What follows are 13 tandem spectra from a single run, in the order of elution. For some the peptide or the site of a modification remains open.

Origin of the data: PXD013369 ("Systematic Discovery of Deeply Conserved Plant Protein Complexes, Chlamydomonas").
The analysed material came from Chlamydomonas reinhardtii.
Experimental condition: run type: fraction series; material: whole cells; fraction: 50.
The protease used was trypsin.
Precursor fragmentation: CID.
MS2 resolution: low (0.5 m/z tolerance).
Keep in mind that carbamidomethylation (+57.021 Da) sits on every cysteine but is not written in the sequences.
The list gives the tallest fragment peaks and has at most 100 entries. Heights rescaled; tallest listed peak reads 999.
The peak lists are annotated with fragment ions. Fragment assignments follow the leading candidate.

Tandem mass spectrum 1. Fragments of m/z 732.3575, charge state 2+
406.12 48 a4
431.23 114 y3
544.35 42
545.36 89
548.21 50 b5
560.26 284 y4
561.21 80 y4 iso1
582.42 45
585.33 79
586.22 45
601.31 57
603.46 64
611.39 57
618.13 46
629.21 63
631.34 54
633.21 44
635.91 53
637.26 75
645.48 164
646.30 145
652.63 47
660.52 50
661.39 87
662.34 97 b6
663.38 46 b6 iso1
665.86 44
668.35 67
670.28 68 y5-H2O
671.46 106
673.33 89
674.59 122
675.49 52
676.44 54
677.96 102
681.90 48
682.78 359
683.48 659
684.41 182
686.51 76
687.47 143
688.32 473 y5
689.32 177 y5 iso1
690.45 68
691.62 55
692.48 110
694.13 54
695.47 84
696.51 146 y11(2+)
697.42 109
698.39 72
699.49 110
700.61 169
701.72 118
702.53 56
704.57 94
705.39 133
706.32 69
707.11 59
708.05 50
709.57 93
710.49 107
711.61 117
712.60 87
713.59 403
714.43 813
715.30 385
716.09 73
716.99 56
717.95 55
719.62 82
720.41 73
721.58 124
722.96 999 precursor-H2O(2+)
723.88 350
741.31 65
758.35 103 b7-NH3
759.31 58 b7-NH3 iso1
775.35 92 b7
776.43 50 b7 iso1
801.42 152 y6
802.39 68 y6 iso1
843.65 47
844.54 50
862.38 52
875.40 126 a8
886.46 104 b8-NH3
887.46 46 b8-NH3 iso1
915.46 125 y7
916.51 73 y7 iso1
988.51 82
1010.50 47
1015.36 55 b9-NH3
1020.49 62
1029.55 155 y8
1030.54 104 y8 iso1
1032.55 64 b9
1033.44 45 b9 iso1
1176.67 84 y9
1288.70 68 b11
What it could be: {"ATNFNNIQEQQR picked at isotope +1": "99%"}
Species: Chlamydomonas reinhardtii | Neutral mass: 1462.700 Da (M+1 peak)

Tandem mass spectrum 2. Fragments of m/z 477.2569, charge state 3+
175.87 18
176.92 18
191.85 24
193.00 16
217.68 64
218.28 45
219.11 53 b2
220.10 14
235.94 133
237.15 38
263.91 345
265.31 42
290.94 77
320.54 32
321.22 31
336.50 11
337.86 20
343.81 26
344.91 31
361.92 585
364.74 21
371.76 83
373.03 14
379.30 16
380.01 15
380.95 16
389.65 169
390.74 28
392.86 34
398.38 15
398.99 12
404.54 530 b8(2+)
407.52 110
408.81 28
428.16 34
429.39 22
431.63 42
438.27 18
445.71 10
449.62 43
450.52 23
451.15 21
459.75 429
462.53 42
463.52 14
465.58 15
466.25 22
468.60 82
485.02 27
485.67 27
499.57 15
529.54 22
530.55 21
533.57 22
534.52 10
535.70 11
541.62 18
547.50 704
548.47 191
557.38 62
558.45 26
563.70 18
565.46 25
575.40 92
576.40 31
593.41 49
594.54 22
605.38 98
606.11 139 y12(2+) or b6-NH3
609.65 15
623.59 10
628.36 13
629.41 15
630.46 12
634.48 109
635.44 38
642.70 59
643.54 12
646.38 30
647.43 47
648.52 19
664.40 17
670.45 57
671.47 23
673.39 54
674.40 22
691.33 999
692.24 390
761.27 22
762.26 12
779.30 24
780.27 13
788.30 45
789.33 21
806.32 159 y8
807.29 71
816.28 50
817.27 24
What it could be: {"SMVAAYALIASGFK picked at isotope +1": "40%"}
Neutral mass: 1428.749 Da (M+1 peak)

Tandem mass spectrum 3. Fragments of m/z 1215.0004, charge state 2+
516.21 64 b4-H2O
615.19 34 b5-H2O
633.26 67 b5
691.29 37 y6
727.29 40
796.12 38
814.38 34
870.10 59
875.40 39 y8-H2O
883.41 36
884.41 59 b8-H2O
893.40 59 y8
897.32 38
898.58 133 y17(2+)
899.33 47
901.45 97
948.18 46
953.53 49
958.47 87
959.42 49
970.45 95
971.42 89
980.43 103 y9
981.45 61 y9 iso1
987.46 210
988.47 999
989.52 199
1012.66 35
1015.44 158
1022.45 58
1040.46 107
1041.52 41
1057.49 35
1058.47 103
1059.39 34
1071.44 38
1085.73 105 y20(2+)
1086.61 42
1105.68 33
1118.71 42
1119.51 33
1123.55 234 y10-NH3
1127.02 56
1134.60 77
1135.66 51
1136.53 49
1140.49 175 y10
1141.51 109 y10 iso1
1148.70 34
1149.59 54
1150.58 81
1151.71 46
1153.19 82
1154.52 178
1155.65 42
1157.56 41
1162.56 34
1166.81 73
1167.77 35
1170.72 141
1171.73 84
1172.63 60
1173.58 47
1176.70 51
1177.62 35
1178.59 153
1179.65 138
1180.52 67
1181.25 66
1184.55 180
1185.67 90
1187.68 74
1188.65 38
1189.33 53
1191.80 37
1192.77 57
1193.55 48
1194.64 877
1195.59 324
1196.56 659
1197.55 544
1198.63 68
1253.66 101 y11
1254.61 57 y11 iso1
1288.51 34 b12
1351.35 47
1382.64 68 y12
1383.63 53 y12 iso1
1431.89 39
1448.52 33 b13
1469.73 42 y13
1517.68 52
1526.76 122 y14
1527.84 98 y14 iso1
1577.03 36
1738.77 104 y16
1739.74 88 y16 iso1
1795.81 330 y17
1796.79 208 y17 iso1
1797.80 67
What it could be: {"EECDVGPDGSELCSTTCSVTPK picked at isotope +1": "99%"}
Species: Chlamydomonas reinhardtii | Neutral mass: 2427.986 Da (M+1 peak)

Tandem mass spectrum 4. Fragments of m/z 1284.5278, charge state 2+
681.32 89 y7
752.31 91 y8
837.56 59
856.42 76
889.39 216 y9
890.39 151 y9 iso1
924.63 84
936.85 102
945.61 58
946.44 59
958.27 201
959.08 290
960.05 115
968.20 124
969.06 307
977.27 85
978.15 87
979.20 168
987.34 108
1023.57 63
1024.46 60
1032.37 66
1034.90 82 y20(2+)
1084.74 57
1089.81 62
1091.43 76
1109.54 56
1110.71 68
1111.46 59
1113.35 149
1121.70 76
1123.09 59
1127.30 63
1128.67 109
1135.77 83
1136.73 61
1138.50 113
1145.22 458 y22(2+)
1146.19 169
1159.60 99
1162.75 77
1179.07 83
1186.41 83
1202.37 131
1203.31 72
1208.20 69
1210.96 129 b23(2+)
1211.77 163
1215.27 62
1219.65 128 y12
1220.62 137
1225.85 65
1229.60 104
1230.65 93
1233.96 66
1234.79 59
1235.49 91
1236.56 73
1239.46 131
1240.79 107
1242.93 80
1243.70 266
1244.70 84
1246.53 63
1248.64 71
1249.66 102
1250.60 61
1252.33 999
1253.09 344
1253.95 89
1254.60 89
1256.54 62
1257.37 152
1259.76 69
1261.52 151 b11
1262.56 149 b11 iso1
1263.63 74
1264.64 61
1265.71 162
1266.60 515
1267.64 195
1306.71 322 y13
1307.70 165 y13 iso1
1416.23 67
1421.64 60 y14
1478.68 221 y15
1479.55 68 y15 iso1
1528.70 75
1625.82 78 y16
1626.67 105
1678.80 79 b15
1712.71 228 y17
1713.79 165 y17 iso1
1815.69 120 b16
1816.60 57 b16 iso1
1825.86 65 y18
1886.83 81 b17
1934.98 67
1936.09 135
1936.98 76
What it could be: {"YDGYDQLSM(ox)GDSCGIHASGAGFDK picked at isotope +1": "99%"}
Species: Chlamydomonas reinhardtii | Neutral mass: 2567.041 Da (M+1 peak)

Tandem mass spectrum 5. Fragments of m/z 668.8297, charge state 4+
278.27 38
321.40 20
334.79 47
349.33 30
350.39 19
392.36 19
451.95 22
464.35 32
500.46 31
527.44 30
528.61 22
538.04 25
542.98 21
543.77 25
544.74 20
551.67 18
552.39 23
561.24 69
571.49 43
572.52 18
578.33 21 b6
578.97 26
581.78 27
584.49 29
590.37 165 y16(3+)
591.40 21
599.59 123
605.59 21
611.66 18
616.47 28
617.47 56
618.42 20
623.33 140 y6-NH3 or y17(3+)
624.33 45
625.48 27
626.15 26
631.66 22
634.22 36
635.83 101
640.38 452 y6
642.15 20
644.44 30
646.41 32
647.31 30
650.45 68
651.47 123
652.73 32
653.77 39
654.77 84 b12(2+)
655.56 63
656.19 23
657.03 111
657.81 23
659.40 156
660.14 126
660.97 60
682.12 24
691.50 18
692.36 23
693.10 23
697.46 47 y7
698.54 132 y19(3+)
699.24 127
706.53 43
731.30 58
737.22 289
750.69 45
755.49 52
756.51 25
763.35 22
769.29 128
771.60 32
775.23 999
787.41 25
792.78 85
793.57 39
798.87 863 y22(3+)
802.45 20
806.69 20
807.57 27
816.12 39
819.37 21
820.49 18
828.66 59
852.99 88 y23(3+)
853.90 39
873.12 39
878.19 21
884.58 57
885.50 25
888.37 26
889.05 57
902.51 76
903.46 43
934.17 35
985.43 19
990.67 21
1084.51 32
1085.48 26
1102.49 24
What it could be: {"GGYANDLLVHMHELGHTQGLSHAGR picked at isotope +2": "98%"}
Species: Chlamydomonas reinhardtii | Neutral mass: 2671.290 Da (M+2 peak)

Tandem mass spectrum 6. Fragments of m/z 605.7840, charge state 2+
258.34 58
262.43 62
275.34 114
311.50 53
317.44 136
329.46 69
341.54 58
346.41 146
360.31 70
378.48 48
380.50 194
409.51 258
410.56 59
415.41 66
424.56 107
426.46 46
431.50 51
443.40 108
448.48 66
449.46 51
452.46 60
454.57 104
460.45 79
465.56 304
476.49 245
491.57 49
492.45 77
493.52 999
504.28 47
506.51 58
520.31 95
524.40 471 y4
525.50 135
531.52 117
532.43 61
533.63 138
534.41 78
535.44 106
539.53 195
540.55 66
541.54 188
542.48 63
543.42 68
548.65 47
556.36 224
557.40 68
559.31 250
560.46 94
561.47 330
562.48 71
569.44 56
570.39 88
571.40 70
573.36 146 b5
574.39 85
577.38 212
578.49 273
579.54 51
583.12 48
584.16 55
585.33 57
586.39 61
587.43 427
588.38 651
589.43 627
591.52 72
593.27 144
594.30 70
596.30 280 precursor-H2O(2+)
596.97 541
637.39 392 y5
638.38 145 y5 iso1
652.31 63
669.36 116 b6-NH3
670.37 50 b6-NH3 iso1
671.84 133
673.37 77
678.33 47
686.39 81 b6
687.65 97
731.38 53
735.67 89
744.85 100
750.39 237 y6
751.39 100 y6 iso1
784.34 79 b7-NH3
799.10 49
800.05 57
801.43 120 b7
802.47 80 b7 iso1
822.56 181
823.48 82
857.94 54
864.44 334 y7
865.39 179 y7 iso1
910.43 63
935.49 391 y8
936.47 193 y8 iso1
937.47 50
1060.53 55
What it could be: {"CNANLLDFDK picked at isotope +1": "99%"}
Species: Chlamydomonas reinhardtii | Neutral mass: 1209.553 Da (M+1 peak)

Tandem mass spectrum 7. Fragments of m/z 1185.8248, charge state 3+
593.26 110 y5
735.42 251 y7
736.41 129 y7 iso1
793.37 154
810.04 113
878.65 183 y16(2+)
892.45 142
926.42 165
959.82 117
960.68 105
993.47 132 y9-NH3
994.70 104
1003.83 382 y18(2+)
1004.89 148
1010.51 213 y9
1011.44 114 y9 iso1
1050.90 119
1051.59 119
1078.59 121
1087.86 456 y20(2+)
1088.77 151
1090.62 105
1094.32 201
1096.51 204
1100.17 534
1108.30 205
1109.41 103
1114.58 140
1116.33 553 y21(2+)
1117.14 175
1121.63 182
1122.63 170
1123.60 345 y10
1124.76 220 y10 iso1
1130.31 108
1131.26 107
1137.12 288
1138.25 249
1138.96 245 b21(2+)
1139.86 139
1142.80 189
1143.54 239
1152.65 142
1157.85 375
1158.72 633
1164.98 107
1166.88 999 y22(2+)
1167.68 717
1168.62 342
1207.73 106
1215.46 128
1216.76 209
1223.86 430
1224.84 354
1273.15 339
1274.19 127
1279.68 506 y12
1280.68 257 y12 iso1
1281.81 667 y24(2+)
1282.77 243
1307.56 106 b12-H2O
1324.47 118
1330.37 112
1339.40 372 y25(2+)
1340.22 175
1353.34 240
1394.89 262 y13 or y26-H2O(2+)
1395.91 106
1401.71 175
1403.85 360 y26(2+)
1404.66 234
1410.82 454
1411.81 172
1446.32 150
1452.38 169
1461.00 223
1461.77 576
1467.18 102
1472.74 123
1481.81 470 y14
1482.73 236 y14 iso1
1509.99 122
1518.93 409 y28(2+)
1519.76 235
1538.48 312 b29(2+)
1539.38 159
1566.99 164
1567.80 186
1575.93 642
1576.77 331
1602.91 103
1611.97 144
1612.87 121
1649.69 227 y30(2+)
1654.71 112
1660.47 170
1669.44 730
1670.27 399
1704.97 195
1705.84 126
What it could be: {"GAEFN(deam)DDEDDDTGPASYHHSDGVLCDAALFDAK": "55%", "GAEFNDDEDDDTGPASYHHSDGVLCDAALFDAK picked at isotope +1": "35%"}
A deamidated peptide is hard to tell from a heavier isotope of the unmodified one.
Species: Chlamydomonas reinhardtii | Neutral mass: 3554.453 Da

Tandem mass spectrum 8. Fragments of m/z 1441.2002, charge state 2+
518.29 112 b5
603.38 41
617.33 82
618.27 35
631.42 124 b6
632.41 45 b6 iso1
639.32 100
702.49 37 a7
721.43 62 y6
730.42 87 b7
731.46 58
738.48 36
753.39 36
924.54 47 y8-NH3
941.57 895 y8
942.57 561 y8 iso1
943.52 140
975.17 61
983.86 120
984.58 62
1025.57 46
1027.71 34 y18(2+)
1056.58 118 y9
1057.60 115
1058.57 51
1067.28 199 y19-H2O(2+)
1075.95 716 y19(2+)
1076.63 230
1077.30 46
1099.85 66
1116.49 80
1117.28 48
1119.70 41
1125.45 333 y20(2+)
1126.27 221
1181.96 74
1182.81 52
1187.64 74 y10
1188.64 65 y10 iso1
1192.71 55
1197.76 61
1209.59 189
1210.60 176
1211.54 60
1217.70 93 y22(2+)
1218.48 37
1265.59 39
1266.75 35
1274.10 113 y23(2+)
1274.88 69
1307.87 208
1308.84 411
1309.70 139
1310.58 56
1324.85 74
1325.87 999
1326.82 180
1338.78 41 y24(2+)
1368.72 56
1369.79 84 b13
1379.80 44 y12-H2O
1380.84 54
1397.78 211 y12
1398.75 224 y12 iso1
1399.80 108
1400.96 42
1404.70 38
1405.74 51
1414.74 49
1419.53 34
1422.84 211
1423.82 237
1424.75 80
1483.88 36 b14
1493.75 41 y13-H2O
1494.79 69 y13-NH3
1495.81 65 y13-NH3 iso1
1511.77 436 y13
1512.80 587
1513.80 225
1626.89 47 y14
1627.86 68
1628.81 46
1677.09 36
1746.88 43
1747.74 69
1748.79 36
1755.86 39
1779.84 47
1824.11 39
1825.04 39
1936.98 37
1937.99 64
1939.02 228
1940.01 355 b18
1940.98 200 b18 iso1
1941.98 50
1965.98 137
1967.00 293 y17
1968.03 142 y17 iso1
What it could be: {"GFELAIVPSPN(deam)QDNPLMDGYTTDKTR picked at isotope +1": "75%", "GFELAIVPSPNQDN(deam)PLMDGYTTDKTR picked at isotope +1": "10%", "GFELAIVPSPNQ(deam)DNPLMDGYTTDKTR picked at isotope +1": "5%"}
Species: Chlamydomonas reinhardtii | Neutral mass: 2880.386 Da (M+1 peak)

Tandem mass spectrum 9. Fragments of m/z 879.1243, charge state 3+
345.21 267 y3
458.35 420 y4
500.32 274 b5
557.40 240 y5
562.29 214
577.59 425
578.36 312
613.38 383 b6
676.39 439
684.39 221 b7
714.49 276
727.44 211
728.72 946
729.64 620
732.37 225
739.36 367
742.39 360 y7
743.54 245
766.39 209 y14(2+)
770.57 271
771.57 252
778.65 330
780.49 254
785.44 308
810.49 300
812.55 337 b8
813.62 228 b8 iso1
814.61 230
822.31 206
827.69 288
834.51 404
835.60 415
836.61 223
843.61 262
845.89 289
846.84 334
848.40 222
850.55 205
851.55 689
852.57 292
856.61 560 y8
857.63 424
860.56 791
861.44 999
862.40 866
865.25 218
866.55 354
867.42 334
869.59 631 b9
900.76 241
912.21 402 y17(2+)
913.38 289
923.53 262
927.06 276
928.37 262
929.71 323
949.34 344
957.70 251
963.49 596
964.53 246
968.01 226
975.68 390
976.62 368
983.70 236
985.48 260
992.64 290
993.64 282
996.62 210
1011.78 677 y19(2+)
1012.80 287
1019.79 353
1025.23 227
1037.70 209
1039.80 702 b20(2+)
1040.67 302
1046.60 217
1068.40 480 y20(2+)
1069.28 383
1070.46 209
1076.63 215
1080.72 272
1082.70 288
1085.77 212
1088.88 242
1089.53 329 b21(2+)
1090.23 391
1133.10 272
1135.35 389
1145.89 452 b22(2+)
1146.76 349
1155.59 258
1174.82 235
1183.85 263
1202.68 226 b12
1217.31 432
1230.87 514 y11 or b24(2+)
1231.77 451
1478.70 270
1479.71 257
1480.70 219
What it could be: {"VTDAIIAQGSFVSDCTINNAVIGIR picked at isotope +1": "98%"}
Species: Chlamydomonas reinhardtii | Neutral mass: 2634.351 Da (M+1 peak)

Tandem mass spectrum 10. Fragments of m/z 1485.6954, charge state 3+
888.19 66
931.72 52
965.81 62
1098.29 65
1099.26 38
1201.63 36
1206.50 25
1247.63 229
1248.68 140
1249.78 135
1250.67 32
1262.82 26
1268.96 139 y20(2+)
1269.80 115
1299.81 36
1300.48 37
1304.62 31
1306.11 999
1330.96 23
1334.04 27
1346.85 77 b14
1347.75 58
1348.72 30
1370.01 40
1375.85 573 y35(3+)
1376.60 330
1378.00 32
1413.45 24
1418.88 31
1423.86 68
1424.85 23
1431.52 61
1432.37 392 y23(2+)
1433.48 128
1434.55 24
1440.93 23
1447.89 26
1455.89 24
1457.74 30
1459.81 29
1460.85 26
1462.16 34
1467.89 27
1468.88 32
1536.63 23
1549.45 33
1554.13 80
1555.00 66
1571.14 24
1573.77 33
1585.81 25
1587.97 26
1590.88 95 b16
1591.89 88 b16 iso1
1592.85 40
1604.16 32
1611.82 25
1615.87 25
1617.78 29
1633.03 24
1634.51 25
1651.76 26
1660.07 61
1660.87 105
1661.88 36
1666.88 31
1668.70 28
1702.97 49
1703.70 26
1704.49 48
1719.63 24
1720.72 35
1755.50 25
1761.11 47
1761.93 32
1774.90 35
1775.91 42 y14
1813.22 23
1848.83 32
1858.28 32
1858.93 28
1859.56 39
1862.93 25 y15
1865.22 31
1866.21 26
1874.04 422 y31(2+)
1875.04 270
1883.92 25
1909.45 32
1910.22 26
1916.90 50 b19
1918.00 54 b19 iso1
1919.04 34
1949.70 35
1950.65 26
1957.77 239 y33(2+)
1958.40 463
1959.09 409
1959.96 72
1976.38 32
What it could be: {"ASGIPLPAPENSPDLMPTQPEDFWSPAMEVPYN(deam)YEYKDR picked at isotope +2": "75%"}
Neutral mass: 4454.064 Da (M+2 peak)

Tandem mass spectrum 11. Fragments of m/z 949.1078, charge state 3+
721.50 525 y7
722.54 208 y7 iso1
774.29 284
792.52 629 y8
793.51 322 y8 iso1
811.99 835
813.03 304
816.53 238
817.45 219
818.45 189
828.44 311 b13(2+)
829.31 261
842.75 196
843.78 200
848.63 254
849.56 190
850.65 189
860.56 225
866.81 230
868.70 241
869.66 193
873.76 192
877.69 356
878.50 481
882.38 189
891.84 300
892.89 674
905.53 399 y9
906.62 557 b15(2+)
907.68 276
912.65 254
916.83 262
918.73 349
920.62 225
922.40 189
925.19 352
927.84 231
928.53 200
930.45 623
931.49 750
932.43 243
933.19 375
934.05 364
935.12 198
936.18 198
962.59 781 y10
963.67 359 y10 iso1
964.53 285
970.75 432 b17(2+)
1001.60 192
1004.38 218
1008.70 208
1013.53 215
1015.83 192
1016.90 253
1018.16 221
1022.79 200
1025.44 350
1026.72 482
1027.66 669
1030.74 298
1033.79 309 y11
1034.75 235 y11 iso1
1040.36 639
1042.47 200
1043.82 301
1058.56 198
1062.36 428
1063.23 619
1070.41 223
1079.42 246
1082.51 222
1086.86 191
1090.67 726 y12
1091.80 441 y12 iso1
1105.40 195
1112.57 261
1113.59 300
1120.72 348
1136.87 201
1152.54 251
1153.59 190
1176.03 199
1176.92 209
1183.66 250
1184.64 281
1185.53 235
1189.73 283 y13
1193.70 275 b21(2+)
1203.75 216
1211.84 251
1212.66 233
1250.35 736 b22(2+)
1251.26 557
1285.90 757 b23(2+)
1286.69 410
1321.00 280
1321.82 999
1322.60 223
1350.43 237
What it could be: {"HFDCAWFYGNEEVVGAGLADFLAAGK picked at isotope +1": "98%"}
Species: Chlamydomonas reinhardtii | Neutral mass: 2844.302 Da (M+1 peak)

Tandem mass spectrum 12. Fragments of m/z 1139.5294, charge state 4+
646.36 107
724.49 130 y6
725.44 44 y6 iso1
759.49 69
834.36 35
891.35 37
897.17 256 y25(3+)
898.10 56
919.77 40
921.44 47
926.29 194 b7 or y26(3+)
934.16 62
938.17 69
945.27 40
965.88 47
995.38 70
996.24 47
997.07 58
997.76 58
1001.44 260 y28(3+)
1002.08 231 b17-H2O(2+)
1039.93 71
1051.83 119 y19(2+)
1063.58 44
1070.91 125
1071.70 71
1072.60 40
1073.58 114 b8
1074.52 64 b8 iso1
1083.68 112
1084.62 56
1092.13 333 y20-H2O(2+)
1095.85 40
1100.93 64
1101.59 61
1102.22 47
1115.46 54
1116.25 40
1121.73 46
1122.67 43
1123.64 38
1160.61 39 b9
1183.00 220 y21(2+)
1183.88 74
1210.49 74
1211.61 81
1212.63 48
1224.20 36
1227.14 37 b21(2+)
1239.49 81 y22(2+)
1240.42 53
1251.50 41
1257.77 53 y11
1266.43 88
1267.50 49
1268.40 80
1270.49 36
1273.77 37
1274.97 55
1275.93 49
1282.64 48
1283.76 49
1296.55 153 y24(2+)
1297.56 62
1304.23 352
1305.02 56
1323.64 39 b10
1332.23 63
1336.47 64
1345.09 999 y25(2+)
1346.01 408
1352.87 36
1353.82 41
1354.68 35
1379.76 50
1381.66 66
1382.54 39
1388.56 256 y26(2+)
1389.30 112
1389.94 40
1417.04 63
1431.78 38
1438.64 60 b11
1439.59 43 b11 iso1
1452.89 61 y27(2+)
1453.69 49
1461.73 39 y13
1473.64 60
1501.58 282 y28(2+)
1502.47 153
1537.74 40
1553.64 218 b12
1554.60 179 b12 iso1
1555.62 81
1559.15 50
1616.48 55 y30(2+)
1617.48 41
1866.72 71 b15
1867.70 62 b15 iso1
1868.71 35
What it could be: {"VYKDECMFSYDDPESPGGLYVNLATLQGFGESFLPLDHSR picked at isotope +1": "45%", "VYKDECMFSYDDPESPGGLYVN(deam)LATLQGFGESFLPLDHSR": "35%", "VYKDECMFSYDDPESPGGLYVNLATLQ(deam)GFGESFLPLDHSR": "15%"}
A deamidated peptide is hard to tell from a heavier isotope of the unmodified one.
Species: Chlamydomonas reinhardtii | Neutral mass: 4554.088 Da (M+1 peak)

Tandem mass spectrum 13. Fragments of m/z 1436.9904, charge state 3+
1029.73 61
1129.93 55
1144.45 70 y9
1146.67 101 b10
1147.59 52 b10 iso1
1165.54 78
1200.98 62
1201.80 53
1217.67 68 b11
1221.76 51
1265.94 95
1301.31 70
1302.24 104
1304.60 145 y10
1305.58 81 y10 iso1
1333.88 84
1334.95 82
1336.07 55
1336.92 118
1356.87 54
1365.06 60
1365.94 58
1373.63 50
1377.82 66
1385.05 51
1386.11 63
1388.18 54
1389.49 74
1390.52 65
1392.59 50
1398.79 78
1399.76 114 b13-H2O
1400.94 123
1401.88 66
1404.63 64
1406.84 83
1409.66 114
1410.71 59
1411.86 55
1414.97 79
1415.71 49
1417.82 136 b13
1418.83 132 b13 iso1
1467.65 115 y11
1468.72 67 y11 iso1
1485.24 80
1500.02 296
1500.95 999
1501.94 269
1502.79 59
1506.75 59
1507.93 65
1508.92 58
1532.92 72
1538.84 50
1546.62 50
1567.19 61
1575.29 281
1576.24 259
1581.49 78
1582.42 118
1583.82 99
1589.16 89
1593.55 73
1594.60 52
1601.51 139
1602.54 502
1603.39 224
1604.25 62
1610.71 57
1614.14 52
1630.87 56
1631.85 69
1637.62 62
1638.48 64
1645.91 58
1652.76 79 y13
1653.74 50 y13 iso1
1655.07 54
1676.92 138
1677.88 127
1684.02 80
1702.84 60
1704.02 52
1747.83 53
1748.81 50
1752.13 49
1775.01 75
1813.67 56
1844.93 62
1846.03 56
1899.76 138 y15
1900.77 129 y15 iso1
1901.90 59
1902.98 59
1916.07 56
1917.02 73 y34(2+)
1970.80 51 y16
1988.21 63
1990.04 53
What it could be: {"KAFETNLQTIASINLDAASTFTASCNAYCDTDFDTFQR picked at isotope +1": "60%", "KAFETNLQTIASIN(deam)LDAASTFTASCNAYCDTDFDTFQR": "10%", "KAFETNLQTIASINLDAASTFTASCN(deam)AYCDTDFDTFQR": "10%", "KAFETN(deam)LQTIASINLDAASTFTASCNAYCDTDFDTFQR": "5%"}
A deamidated peptide is hard to tell from a heavier isotope of the unmodified one.
Species: Chlamydomonas reinhardtii | Neutral mass: 4307.949 Da (M+1 peak)